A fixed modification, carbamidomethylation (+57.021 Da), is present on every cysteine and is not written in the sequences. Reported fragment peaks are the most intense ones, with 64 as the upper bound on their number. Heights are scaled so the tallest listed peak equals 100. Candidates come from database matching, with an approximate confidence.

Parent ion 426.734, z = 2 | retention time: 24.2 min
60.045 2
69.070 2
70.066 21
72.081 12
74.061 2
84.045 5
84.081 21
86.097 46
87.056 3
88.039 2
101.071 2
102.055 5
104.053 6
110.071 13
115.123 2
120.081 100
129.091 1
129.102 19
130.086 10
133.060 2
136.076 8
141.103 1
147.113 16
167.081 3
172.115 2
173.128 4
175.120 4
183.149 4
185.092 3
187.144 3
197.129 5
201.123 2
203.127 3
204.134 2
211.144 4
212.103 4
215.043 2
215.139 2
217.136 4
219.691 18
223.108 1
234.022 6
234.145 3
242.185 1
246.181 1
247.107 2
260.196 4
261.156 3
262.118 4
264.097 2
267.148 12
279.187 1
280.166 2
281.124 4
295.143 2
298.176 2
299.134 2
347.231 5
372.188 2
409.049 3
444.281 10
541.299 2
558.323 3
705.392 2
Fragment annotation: {"147.113": "y1", "260.196": "y2", "347.231": "y3", "444.281": "y4", "558.323": "y5", "705.392": "y6", "295.143": "b2", "129.102": "y1-H2O", "130.086": "y1-NH3", "242.185": "y2-H2O", "541.299": "y5-NH3", "267.148": "a2", "167.081": "internal PS-H2O", "173.128": "internal SL-CO", "185.092": "internal PS", "201.123": "internal SL", "212.103": "internal NP", "262.118": "internal FN", "280.166": "internal PSL-H2O", "281.124": "internal NPS-H2O", "298.176": "internal PSL", "299.134": "internal NPS", "60.045": "immonium S", "70.066": "immonium P", "84.081": "immonium K-NH3", "86.097": "immonium L/I", "87.056": "immonium N", "120.081": "immonium F"}
Possible sequences: {"FFNPSLK": 0.99}
Modifications: none
Elemental formula: C42H61N9O10
Calculated mass: 851.4541 Da
Bonds covered: 6 of 6
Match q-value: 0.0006
Measured neutral mass: 851.453 Da

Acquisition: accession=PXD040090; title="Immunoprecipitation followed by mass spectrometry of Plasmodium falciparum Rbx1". The sample was prepared from Plasmodium falciparum 3D7. Conditions of this sample: genotype: episomal PfRbx1-myc expression; treatment: Myc-Trap immunoprecipitation; extract: anti-Myc immunoprecipitate eluate. Proteolysis was carried out with trypsin. Acquisition: HCD on Q Exactive HF.